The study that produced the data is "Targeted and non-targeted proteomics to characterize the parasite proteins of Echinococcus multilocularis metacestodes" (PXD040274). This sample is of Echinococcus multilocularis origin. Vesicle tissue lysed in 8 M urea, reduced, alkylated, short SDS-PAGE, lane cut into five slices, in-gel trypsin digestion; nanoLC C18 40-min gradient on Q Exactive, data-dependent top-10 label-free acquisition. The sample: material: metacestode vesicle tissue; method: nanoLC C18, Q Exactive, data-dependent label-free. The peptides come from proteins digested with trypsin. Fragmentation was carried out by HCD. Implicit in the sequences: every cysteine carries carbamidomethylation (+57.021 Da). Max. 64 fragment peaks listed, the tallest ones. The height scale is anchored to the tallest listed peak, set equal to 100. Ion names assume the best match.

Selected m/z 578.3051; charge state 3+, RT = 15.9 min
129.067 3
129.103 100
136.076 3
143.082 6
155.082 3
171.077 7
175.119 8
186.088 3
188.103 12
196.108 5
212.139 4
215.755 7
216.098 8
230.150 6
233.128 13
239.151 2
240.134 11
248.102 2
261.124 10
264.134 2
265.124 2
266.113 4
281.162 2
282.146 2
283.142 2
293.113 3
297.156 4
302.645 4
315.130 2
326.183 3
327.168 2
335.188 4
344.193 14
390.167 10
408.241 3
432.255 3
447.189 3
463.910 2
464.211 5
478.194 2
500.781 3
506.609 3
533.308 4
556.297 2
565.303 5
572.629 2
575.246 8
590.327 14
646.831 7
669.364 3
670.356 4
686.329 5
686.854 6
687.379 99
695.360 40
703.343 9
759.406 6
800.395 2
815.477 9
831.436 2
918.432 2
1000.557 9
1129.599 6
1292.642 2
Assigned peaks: y1 at 175.119 | y4 at 432.255 | y5 at 533.308 | y6 at 590.327 | y7 at 687.379 | y8 at 815.477 | y8++ at 408.241 | y10 at 1000.557 | y10++ at 500.781 | y11 at 1129.599 | y11++ at 565.303 | y12++ at 646.831 | y13++ at 695.360 | y13+++ at 463.910 | y14++ at 759.406 | y14+++ at 506.609 | b2 at 216.098 | b3 at 344.193 | b8 at 918.432 | y7-H2O at 669.364 | y7-NH3 at 670.356 | y7-H2O++ at 335.188 | y11-H2O++ at 556.297 | y13-NH3++ at 686.854 | b3-H2O at 326.183 | b3-NH3 at 327.168 | b13-NH3++ at 686.329 | a2 at 188.103 | prec-NH3+++ at 572.629 | int(PG) at 155.082 | int(GQ) at 186.088 | int(TK-H2O) at 212.139 | int(TK) at 230.150 | int(PY-CO) at 233.128 | int(PY) at 261.124 | int(YE) at 293.113 | int(EGQ) at 315.130 | int(PYE) at 390.167 | int(PYEG) at 447.189 | int(YEGQ) at 478.194 | int(PYEGQ) at 575.246 | int(PYEGQK) at 703.343 | immonium Y at 136.076
Potential peptides:
* NTKPYEGQKPGTSGLR (prob. 99%)
Modified residues: none
Monoisotopic mass: 1731.8904 Da
Intensity explained: 68%
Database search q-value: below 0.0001
From protein: phosphoglucomutase (alpha-D-glucose-1,6-bisphosphate-dependent) (EmuJ_000943900, A0A068YB15)
Protein positions: 11-26
Protein's organism: Echinococcus multilocularis
Neutral mass: 1731.893 Da
Residues whose order the peaks leave open: N1-T2, G7-Q8, S13-L15